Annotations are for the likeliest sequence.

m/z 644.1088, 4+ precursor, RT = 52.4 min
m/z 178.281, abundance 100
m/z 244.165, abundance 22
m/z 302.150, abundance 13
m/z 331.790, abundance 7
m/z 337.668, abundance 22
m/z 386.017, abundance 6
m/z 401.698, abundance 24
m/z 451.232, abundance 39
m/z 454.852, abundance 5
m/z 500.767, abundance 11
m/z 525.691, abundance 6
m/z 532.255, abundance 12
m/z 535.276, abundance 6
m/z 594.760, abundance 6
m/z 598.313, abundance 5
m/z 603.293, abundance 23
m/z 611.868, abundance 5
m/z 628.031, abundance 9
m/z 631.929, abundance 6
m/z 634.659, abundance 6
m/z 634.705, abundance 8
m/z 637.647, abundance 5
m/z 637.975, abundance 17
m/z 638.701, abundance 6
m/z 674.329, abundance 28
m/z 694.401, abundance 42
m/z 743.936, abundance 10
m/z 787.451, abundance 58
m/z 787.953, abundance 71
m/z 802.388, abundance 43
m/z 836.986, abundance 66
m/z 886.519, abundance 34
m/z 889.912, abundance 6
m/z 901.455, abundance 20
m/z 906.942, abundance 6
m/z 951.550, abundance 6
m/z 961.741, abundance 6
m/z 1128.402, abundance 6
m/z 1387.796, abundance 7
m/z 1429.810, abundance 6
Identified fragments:
244.165,y2 +PK
1387.796,y12
694.401,y12++
743.936,y13++ +V
787.451,y14++ +S
836.986,y15++ +V
886.519,y16++ +V
532.255,b4
603.293,b5 +A
302.150,b5++
674.329,b6 +A
337.668,b6++
802.388,b7 +Q
401.698,b7++
901.455,b8 +V
451.232,b8++
500.767,b9++ +V
535.276,b10-H2O++
787.953,y14++ iso1
Interpretation: RVM(ox)EAAQVVSVPHEQLIVDVIPK
Certainty: probable, 90%
Modified residues: oxidation on M3
Elemental formula: C114H193N31O34S
Calculated mass: 2572.4047 Da
Matched intensity: 70%
Cleavages seen: 9 of 22
Protein: Cell division protein FtsA (ftsA, P28264)
Protein positions: 109-131
Species: Bacillus subtilis

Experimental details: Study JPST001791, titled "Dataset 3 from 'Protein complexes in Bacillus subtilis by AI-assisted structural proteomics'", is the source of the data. The sample was taken from Bacillus subtilis subsp. subtilis str. 168. Digestion enzyme: trypsin. Mass spectrometer: Orbitrap Fusion Lumos.